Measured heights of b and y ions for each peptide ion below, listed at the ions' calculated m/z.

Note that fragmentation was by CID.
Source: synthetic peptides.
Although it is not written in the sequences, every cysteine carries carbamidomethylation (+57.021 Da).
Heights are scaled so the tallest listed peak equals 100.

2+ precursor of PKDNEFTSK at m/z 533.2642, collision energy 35
226.1550=20 "b2"
234.1448=6 "y2"
335.1925=7 "y3"
341.1819=10 "b3"
416.6954=1 "b7 2+"
455.2249=3 "b4"
460.2114=2 "b8 2+"
482.2609=19 "y4"
484.7378=58 "y8 2+"
584.2675=11 "b5"
611.3035=3 "y5"
725.3464=18 "y6"
731.3359=9 "b6"
832.3835=16 "b7"
840.3734=100 "y7"
919.4156=18 "b8"
968.4683=11 "y8"

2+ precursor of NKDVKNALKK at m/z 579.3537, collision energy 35
243.1452=23 "b2"
275.2078=13 "y2"
358.1721=30 "b3"
388.2918=3 "y3"
442.2534=7 "b8 2+"
457.2405=37 "b4"
458.2847=13 "y8 2+"
459.3289=13 "y4"
506.3009=87 "b9 2+"
522.3322=43 "y9 2+"
573.3719=17 "y5"
585.3355=3 "b5"
699.3784=10 "b6"
701.4669=40 "y6"
770.4155=13 "b7"
800.5353=53 "y7"
883.4996=63 "b8"
915.5622=100 "y8"
1011.5945=37 "b9"
1043.6571=3 "y9"

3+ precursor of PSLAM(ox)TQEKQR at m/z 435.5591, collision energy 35
175.1190=3 "y1"
185.0921=12 "b2"
216.1399=1 "y3 2+"
280.6612=6 "y4 2+"
298.1761=2 "b3"
303.1775=4 "y2"
369.2133=2 "b4"
395.2143=4 "y6 2+"
468.7320=12 "y7 2+"
504.2506=54 "y8 2+"
516.2487=2 "b5"
560.3151=78 "y4"
565.7792=1 "b10 2+"
604.3086=100 "y10 2+"
688.3737=2 "y5"
789.4213=2 "y6"